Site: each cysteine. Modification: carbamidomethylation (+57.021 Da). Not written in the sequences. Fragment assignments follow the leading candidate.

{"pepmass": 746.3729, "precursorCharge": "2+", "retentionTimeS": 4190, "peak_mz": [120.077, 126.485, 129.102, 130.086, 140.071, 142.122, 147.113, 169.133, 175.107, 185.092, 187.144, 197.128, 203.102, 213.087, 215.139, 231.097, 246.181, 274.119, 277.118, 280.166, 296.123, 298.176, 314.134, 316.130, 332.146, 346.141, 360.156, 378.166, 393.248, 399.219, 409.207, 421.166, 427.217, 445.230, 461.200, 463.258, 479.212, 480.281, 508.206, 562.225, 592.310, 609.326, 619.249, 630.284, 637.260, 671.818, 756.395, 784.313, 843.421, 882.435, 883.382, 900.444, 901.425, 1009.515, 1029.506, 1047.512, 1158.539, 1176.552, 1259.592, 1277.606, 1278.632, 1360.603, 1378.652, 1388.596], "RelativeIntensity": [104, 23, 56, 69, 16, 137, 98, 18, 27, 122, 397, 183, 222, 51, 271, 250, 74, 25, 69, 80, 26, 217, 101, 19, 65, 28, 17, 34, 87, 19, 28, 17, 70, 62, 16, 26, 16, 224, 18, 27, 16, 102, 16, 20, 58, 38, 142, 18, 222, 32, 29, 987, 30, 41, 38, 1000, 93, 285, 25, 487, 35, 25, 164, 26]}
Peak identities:
| m/z | ion |
|---|---|
| 147.113 | y1 +K |
| 246.181 | y2 +V |
| 393.248 | y3 +F |
| 480.281 | y4 +S |
| 609.326 | y5 +E |
| 756.395 | y6 +F |
| 843.421 | y7 +S |
| 900.444 | y8 +G |
| 1047.512 | y9 +F |
| 1176.552 | y10 +E |
| 1277.606 | y11 +T |
| 1378.652 | y12 +T |
| 215.139 | b2 +IT |
| 445.230 | b4 +TE |
| 129.102 | y1-H2O |
| 130.086 | y1-NH3 |
| 463.258 | y4-NH3 |
| 882.435 | y8-H2O |
| 1029.506 | y9-H2O |
| 1158.539 | y10-H2O |
| 1259.592 | y11-H2O |
| 197.128 | b2-H2O |
| 298.176 | b3-H2O |
| 427.217 | b4-H2O |
| 187.144 | a2 |
| 175.107 | int(TT-CO) |
| 185.092 | int(TT-H2O) |
| 203.102 | int(TT) |
| 213.087 | int(TE-H2O) |
| 231.097 | int(TE) |
| 277.118 | int(EF) |
| 314.134 | int(TTE-H2O) |
| 332.146 | int(TTE) |
| 360.156 | int(TEF-H2O) |
| 378.166 | int(TEF) |
| 479.212 | int(TTEF) |
Peptide matches:
- ITTEFGSFESFVK, 0.99
Elemental formula: C70H102N14O22
Error: +1.3 ppm
Share of listed intensity explained: 87%
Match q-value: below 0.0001
Protein: Superoxide dismutase (SMACR_05700, A0A8S8ZSY2)
Residues: 132-144
Species: Sordaria macrospora
Precursor neutral mass: 1490.731 Da

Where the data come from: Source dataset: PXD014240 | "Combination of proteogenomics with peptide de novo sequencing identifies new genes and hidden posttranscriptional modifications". Derived from Sordaria macrospora. Sample details: strain: R19027 (wild type); genotype: wild type; genome: PRJNA391581; material: mycelium; time: 7 days; medium: BMM liquid medium; method: trypsin digestion, pH 8. Peptides were produced with trypsin as the protease.